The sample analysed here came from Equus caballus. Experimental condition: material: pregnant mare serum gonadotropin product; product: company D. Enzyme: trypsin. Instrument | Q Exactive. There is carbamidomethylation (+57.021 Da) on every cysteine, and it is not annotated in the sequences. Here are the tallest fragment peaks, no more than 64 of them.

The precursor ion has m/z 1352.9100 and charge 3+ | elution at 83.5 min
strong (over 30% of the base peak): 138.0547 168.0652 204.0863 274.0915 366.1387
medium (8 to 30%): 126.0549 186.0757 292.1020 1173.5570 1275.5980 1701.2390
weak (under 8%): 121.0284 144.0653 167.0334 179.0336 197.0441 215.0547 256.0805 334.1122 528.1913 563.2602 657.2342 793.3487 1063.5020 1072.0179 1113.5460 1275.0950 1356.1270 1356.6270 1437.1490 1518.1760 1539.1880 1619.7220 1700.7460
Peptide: no peptide assigned
Measured neutral mass: 4055.708 Da